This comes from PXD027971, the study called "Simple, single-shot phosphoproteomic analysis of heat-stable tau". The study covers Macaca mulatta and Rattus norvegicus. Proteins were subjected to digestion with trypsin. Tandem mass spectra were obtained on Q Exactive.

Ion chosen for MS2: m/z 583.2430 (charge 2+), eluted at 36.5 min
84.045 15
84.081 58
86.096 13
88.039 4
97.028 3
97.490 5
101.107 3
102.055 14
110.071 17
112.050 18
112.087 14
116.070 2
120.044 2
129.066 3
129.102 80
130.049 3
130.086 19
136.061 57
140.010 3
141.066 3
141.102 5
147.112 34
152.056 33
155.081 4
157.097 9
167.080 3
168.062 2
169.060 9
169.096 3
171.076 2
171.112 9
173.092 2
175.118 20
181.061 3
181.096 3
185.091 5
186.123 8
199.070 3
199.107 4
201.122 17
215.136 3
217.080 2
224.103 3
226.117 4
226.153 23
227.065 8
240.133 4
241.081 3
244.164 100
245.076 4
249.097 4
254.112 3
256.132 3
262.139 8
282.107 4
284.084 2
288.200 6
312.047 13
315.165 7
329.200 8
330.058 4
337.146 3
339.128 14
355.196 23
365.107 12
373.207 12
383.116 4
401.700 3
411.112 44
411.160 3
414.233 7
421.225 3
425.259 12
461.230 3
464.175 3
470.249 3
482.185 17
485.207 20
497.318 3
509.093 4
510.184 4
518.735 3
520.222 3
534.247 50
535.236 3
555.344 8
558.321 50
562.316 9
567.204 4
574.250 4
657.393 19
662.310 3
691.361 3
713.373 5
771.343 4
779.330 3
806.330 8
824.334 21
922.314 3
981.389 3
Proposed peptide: [Gln->pyro-Glu]-QDS[Phospho]DVGKEPK, 0.99
Modifications: cyclisation to pyroglutamate on the N-terminus and phosphorylation on S3
Elemental formula: C45H73N12O22P
Calculated mass: 1164.4700 Da
Intensity explained: 55%
Measured neutral mass: 1164.471 Da
Order not shown by the fragments: Q1-D2, S3-D4, G6-K7
What each peak is: 84.045 a1, 84.081 imm K-NH3, 88.039 imm D, 101.107 imm K, 102.055 imm E, 129.102 y1-H2O, 130.086 y1-NH3, 147.112 y1, 199.070 a2, 226.153 y2-H2O, 227.065 b2, 244.164 y2, 315.165 int. GKE, 329.200 y6++, 355.196 y3-H2O, 373.207 y3, 411.112 b4-H3PO4, 414.233 int. VGKE, 421.225 y8-H3PO4++, 509.093 b4, 510.184 b9++, 534.247 precursor-H3PO4++, 558.321 y5, 567.204 b6-H3PO4, 657.393 y6, 824.334 b8-H3PO4, 922.314 b8